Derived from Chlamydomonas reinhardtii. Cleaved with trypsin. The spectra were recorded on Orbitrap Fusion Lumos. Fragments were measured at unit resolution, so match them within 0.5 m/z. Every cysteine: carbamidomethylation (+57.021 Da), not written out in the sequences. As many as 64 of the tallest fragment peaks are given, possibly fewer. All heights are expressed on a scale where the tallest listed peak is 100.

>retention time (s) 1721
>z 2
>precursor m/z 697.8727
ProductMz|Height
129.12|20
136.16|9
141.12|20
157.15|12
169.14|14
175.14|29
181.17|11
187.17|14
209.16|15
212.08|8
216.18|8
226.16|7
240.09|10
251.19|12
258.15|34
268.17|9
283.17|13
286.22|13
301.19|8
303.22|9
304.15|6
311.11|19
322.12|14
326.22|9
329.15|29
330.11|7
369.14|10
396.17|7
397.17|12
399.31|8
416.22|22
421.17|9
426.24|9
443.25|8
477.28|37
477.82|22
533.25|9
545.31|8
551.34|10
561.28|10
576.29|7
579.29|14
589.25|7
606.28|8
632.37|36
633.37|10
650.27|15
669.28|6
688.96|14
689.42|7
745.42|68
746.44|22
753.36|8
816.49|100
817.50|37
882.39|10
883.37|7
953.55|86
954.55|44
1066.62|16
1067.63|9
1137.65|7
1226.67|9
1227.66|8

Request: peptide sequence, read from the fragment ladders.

Precursor (2+) at m/z 697.8727: neutral mass 1393.731 Da.

In the y series, reading runs from the C-terminus and begins at water plus a proton (19.018):
y1 175.14: +156.12 = R
y2 303.22: +128.08 = K/Q
y3 416.22: +113.00 = L/I
y4 545.31: +129.09 = E
y5 632.37: +87.06 = S
y6 745.42: +113.05 = L/I
y7 816.49: +71.07 = A
y8 953.55: +137.06 = H
y9 1066.62: +113.07 = L/I
y10 1137.65: +71.03 = A
Remaining mass between the last y ion and MH+: 257.09 = a gap that could be A + W, or C(+57.02) + P, or E + K/Q, or R + T

Take a proton (1.007) as the start and read the b series from the N-terminus:
b 187.17: +186.16 = a gap that could be W, or A + D, or E + G, or S + V
b 258.15: +70.98 = A
b 329.15: +71.00 = A
b 579.29: +250.14 = a gap that could be H + L/I, or S + Y
b 650.27: +70.98 = A

Partial sequence: <gap 186.16>AALHALSEL(K/Q)R. L is written for L/I.

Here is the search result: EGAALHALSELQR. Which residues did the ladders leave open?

186.16 Da is EG, whose residues add up to 186.064.
The whole peptide comes to 1393.731 Da, against 1393.731 measured.

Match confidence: high, 99%
Interpreted peaks:
| m/z | ion |
|---|---|
| 175.14 | y1 +R |
| 303.22 | y2 +Q |
| 416.22 | y3 +L |
| 545.31 | y4 +E |
| 632.37 | y5 +S |
| 745.42 | y6 +L |
| 816.49 | y7 +A |
| 953.55 | y8 +H |
| 477.28 | y8++ |
| 1066.62 | y9 +L |
| 1137.65 | y10 +A |
| 187.17 | b2 +EG |
| 258.15 | b3 +A |
| 329.15 | b4 +A |
| 579.29 | b6 +LH |
| 650.27 | b7 +A |
| 157.15 | y1-H2O |
| 286.22 | y2-NH3 |
| 399.31 | y3-NH3 |
| 169.14 | b2-H2O |
| 240.09 | b3-H2O |
| 311.11 | b4-H2O |
| 561.28 | b6-H2O |
| 301.19 | a4 |
| 551.34 | a6 |
| 688.96 | precursor-H2O++ |
| 633.37 | y5 iso1 |
| 746.44 | y6 iso1 |
| 817.50 | y7 iso1 |
| 954.55 | y8 iso1 |
| 1067.63 | y9 iso1 |